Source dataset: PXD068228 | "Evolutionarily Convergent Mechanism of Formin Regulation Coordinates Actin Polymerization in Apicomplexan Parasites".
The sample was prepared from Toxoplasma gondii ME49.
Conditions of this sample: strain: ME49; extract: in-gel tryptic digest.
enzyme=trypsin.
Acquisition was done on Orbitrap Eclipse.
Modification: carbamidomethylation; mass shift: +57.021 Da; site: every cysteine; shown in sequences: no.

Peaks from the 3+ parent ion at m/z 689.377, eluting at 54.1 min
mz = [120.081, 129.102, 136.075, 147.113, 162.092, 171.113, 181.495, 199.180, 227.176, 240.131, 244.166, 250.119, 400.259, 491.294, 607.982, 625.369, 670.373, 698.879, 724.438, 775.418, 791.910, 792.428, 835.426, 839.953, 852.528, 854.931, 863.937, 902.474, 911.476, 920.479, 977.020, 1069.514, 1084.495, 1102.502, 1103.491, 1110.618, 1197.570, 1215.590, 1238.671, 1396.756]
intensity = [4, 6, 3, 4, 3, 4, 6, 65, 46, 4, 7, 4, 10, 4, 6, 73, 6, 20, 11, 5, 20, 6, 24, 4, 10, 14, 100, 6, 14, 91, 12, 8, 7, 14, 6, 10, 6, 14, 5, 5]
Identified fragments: 129.10 y1-H2O | 147.11 y1 | 171.11 internal-LG | 199.18 a2 | 227.18 b2 | 400.26 y4 | 491.29 y10^2+ | 625.37 y7 | 670.37 b7 | 698.88 y14^2+ | 724.44 y8 | 791.91 y16^2+ | 835.43 y17^2+ | 852.53 y9 | 854.93 y18-H2O^2+ | 863.94 y18^2+ | 911.48 y19-H2O^2+ | 920.48 y19^2+ | 977.02 y20^2+ | 1110.62 y11 | 1197.57 b12-NH3 | 1238.67 y12 | 1396.76 y14
Assignment: LLLGSGEGTQEEKVPGAGPVK (0.99)
Calculated monoisotopic mass: 2065.1055 Da
Organism: Toxoplasma gondii
Precursor neutral mass: 2065.109 Da